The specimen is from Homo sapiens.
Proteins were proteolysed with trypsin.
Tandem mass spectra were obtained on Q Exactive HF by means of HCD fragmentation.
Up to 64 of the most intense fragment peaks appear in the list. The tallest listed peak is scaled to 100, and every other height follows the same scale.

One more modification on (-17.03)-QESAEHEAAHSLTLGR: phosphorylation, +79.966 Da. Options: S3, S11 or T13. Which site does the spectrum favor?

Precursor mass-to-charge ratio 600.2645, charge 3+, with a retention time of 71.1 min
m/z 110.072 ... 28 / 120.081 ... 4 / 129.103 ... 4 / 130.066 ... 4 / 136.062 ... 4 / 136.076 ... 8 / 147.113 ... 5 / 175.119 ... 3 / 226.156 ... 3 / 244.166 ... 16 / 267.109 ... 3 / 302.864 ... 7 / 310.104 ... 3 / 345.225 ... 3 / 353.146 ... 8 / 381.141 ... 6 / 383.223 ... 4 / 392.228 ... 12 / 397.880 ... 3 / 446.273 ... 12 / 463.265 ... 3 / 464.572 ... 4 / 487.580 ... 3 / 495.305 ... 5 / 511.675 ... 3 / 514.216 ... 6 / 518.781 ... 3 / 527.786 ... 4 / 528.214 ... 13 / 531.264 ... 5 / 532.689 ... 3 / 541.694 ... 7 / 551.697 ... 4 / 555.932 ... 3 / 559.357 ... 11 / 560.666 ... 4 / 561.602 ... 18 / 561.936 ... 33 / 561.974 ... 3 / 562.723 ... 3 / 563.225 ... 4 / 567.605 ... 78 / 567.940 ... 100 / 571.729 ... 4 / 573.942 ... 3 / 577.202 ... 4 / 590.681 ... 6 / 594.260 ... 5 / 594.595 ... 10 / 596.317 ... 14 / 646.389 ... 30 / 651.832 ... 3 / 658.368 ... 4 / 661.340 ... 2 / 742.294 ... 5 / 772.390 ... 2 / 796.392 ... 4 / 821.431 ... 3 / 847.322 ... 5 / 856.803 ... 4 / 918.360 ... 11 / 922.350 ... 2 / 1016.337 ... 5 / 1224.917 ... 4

There is a fit between y7^2 at 392.228, y11^2 at 596.317 and y6 at 646.389 and S3, and none between y7^2 at 392.228, y11^2 at 596.317 and y6 at 646.389 and S11. Agreement with y4 at 446.273, y11^2 at 596.317 and y6 at 646.389 is found for S3 but not for T13. Modification site S3, peptide (-17.03)-QES(+79.97)AEHEAAHSLTLGR.

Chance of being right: 99%
Fragment matches:
175.119	y1
345.225	y3
446.273	y4
559.357	y5
646.389	y6
392.228	y7^2
463.265	y9^2
527.786	y10^2
596.317	y11^2
464.572	y13^3
1016.337	b9
577.202	b10^2
383.223	y7-18^2
518.781	y10-18^2
651.832	y12-18^2
310.104	b3-98
381.141	b4-98
847.322	b8-98
918.360	b9-98
528.214	b10-98^2
571.729	b11-98^2
567.605	prec-98^3
594.260	prec-18^3
267.109	internal EH
110.072	H immonium
567.940	prec-98^3 iso1
594.595	prec-18^3 iso1